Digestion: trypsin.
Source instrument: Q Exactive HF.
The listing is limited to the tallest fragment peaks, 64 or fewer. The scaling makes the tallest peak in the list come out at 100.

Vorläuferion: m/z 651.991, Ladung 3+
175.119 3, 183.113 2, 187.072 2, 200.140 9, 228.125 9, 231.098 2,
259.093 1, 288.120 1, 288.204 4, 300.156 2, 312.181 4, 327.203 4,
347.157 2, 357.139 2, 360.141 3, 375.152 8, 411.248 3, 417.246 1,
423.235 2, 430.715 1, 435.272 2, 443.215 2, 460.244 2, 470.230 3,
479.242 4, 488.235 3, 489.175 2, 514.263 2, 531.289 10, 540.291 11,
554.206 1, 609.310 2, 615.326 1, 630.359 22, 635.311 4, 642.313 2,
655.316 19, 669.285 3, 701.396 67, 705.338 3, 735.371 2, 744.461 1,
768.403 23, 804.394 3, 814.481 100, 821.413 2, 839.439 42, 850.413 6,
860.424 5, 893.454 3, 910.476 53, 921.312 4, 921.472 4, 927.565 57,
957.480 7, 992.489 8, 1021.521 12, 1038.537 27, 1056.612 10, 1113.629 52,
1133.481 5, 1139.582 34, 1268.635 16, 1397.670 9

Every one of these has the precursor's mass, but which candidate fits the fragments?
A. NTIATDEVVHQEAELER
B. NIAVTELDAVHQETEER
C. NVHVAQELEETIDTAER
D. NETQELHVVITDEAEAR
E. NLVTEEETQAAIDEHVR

E, which is NLVTEEETQAAIDEHVR.

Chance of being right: 99%
Peak annotations:
| m/z | ion |
|---|---|
| 175.119 | y1 |
| 200.140 | a2 |
| 300.156 | int. AID |
| 327.203 | b3 |
| 360.141 | int. TEE |
| 411.248 | y3 |
| 540.291 | y4 |
| 655.316 | y5 |
| 768.403 | y6 |
| 839.439 | y7 |
| 893.454 | y8-NH3 |
| 910.476 | y8 |
| 1038.537 | y9 |
| 1139.582 | y10 |
| 1268.635 | y11 |
| 1397.670 | y12 |
Probably mixed in: STGEILAVNEIR [z=2] - y2 288.204, b4 375.152, y3 417.246, b5 488.235, y4 531.289, y5 630.359, y6 701.396, y7 814.481, y8 927.565, y9 1056.612, y10 1113.629